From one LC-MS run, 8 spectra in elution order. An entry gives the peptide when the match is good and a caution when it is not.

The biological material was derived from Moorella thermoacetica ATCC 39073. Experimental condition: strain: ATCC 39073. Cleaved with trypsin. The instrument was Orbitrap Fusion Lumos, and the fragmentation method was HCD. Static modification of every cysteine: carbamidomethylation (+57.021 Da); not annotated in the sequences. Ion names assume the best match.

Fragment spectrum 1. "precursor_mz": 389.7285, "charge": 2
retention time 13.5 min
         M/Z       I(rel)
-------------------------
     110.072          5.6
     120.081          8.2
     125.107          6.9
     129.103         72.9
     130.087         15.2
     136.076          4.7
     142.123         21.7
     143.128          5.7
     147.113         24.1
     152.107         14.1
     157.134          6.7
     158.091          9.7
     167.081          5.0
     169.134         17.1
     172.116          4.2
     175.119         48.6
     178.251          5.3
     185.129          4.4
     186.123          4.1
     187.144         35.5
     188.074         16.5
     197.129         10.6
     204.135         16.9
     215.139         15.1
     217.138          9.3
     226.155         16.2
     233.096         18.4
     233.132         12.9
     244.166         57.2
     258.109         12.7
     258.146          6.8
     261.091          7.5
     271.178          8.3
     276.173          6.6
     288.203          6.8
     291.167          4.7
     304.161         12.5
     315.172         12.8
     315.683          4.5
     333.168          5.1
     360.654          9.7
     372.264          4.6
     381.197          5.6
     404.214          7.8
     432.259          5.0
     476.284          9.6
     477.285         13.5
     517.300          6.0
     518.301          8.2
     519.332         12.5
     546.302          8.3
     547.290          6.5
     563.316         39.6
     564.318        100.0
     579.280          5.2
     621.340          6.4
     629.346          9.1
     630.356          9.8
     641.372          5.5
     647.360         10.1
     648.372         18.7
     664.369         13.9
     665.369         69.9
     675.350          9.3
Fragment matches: y1 at 175.12; y2 at 288.20; y4 at 476.28; y5 at 563.32; y6 at 664.37; b2 at 215.14; y1-NH3 at 158.09; y2-NH3 at 271.18; b2-H2O at 197.13; a2 at 187.14; y5 13C at 564.32; y6 13C at 665.37
What it could be:
  LTSSTLR picked at isotope +1 | firm, 98%

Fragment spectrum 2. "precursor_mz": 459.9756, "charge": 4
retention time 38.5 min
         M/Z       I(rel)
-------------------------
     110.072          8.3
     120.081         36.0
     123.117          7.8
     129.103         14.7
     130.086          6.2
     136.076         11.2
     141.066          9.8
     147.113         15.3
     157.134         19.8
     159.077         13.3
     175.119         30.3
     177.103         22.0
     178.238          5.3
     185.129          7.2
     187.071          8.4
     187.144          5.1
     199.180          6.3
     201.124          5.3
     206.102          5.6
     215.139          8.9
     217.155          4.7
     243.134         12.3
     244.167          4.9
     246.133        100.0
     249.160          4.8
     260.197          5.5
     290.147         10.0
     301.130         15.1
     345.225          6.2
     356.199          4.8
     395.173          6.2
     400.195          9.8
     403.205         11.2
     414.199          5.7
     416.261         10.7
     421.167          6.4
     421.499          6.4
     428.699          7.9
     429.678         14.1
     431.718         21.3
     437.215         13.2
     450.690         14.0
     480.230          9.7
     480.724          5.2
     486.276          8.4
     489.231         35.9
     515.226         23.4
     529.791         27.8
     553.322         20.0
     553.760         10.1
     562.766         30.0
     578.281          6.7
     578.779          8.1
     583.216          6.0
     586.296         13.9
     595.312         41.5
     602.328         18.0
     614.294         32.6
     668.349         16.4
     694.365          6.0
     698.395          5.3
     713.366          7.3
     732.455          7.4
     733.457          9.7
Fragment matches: y1 at 175.12; y3 at 345.23; y4 at 416.26; y5 at 553.32; y6 at 668.35; y7^2+ at 403.21; y8^2+ at 431.72; y9^2+ at 489.23; y10^2+ at 562.77; b2 at 301.13; b3 at 400.20; b4 at 515.23; b5 at 614.29; b6 at 713.37; y9-H2O^2+ at 480.23; y10-H2O^2+ at 553.76; a5 at 586.30; imm(H) at 110.07; imm(F) at 120.08; imm(Y) at 136.08
What it could be:
  YHVDVVFN[Deamidated]GHDHAVAR | good, 90%

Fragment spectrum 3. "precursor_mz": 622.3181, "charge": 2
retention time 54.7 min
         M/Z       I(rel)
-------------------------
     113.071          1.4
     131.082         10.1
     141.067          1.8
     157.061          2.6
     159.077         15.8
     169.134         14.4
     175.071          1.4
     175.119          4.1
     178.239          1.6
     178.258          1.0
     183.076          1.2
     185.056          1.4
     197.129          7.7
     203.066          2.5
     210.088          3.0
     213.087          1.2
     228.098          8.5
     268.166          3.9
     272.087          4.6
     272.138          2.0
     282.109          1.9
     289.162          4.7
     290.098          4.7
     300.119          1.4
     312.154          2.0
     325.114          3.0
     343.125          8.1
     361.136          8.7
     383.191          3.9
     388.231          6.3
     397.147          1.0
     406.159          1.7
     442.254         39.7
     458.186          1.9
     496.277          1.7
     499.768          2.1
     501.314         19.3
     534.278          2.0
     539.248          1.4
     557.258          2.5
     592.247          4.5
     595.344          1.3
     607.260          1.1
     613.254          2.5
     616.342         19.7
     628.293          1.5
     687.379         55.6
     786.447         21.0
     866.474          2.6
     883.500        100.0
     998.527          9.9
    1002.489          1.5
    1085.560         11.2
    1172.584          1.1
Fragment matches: y1 at 175.12; y2 at 289.16; y3 at 388.23; y4 at 501.31; y5 at 616.34; y6 at 687.38; y7 at 786.45; y8 at 883.50; y8^2+ at 442.25; y9 at 998.53; y9^2+ at 499.77; y10 at 1085.56; y11 at 1172.58; b2 at 159.08; b4 at 361.14; b5 at 458.19; b6 at 557.26; b7 at 628.29; y2-NH3 at 272.14; y8-NH3 at 866.47; y10-H2O^2+ at 534.28; b2-H2O at 141.07; b3-H2O at 228.10; b4-H2O at 343.13; b6-H2O at 539.25; a2 at 131.08; internal SS-H2O at 157.06; internal PV-CO at 169.13; internal SS at 175.07; internal SD-H2O at 185.06; internal PV at 197.13; internal SD at 203.07; internal DP at 213.09; internal PVA at 268.17; internal SSD-H2O at 272.09; internal SDP-H2O at 282.11; internal SSD at 290.10; internal SDP at 300.12; internal DPV at 312.15; internal DPVA at 383.19; internal PVADL at 496.28; internal PVADLV at 595.34
What it could be:
  ASSDPVADLVNR | firm, 99%

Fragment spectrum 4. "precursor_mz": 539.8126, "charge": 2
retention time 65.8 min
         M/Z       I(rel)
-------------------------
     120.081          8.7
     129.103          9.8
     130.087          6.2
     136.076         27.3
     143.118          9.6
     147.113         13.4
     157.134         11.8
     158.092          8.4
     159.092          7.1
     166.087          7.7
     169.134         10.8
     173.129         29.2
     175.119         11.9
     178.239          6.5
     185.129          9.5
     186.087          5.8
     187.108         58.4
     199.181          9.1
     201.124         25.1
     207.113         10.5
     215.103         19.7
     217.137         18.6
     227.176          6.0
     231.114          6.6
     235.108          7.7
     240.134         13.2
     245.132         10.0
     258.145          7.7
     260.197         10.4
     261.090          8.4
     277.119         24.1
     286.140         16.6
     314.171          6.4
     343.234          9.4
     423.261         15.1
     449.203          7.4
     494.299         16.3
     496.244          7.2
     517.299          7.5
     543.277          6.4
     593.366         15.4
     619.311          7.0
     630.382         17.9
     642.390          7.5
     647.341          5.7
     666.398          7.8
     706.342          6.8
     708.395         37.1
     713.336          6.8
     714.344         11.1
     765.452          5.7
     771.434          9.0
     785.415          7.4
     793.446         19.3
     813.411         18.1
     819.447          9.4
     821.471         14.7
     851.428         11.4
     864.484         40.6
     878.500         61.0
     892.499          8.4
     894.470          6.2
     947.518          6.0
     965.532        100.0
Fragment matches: y1 at 147.11; y2 at 260.20; y3 at 423.26; y4 at 494.30; y5 at 593.37; y6 at 708.40; y7 at 821.47; y8 at 878.50; y9 at 965.53; b2 at 201.12; b3 at 258.15; y1-H2O at 129.10; y1-NH3 at 130.09; y9-H2O at 947.52; b3-H2O at 240.13; a2 at 173.13; internal DV-CO at 187.11; internal AY-CO at 207.11; internal DV at 215.10; internal AY at 235.11; internal GID at 286.14; internal DVAY at 449.20; imm(Y) at 136.08
What it could be:
  ISGIDVAYLK | firm, 99%

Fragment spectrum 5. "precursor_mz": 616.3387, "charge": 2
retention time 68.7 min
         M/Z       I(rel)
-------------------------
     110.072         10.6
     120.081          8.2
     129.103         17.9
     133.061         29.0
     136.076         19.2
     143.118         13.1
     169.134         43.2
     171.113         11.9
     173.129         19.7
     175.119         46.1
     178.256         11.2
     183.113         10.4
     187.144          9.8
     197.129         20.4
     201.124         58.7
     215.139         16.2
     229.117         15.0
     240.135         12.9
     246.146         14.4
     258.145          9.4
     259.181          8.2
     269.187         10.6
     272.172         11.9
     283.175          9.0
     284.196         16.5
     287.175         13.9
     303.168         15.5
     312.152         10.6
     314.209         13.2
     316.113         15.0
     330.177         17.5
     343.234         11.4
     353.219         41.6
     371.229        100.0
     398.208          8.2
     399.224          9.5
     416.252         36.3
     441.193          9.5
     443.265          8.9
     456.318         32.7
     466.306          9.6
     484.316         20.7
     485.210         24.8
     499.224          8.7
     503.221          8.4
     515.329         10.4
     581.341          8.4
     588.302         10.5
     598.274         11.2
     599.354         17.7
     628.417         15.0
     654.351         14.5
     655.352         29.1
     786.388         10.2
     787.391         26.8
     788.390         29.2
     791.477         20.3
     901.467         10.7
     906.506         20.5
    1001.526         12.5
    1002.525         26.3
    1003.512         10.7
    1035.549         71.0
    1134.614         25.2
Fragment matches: y1 at 175.12; y4 at 515.33; y5 at 628.42; y6 at 791.48; y7 at 906.51; y8 at 1035.55; y9 at 1134.61; b2 at 197.13; b4 at 441.19; a2 at 169.13; imm(Y) at 136.08
What it could be:
  PVEDYLVLQR | firm, 99%

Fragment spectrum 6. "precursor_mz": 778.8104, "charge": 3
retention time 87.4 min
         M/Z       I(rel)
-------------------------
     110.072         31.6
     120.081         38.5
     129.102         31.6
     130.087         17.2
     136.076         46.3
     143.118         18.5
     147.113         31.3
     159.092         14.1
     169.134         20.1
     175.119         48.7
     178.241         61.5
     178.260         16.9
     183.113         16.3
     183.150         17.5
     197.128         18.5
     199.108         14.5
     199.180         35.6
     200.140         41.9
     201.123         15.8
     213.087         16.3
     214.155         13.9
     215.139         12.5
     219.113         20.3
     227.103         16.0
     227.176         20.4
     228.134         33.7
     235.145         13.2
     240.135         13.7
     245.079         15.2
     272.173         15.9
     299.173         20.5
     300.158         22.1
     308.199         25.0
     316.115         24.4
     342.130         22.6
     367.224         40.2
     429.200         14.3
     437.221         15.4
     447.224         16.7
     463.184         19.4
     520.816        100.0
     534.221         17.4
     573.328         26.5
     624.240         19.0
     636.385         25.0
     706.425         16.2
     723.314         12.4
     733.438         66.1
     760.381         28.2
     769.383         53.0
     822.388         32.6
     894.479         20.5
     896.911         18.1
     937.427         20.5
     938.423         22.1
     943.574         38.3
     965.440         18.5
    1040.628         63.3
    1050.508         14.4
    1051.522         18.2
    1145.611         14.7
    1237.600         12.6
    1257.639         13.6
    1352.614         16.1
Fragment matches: y1 at 175.12; y6 at 636.39; y7 at 733.44; y7^2+ at 367.22; y9 at 943.57; y10 at 1040.63; y10^2+ at 520.82; b2 at 227.18; a2 at 199.18; internal PAA at 240.14; internal PLP at 308.20; imm(F) at 120.08
What it could be:
  IILTFKPLPAAGAPPLPPAPPVR picked at isotope +1 | good, 90%

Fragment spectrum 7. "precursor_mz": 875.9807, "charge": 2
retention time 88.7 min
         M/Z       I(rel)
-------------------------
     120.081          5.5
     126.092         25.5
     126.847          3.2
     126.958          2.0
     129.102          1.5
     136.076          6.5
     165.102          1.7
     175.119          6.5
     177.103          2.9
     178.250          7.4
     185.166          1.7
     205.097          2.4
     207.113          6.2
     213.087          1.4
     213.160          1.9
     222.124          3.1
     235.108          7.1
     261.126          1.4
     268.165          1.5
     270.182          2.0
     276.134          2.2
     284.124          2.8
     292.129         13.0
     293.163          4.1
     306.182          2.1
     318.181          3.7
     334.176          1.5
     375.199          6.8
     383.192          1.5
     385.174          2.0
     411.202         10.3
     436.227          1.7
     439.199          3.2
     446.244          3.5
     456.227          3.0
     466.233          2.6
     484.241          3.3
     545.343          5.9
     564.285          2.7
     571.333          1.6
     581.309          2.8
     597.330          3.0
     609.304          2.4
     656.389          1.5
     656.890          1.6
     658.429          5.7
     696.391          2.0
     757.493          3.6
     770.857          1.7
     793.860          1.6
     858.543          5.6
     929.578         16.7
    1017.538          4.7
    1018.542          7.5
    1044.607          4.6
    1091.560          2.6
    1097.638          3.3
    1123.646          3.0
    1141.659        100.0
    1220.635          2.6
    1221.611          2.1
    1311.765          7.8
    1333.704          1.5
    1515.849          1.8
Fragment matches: y1 at 175.12; y10 at 1091.56; y11 at 1220.64; y12 at 1333.70; b2 at 213.16; b3 at 270.18; a2 at 185.17; imm(F) at 120.08
What it could be:
  VLGFIETTNGDITLTR picked at isotope +1 | tentative, 55%

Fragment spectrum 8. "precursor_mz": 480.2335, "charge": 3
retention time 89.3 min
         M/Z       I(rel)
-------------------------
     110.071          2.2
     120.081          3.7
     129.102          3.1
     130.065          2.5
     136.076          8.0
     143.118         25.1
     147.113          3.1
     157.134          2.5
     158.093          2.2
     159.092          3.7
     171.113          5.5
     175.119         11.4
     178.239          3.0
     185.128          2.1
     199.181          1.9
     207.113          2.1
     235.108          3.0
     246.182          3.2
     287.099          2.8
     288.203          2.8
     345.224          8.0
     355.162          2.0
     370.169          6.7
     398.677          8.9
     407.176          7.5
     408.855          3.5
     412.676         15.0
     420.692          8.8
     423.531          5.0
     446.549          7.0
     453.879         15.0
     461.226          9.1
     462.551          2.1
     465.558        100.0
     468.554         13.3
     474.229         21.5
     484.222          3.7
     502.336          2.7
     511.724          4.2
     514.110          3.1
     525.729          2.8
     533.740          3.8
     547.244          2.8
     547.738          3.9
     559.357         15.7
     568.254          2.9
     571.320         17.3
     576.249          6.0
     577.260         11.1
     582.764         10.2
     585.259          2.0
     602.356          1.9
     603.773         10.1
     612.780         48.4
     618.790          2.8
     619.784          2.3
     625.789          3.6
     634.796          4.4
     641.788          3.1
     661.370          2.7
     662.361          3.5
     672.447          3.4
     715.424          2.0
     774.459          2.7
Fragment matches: no assignments
What it could be: unidentified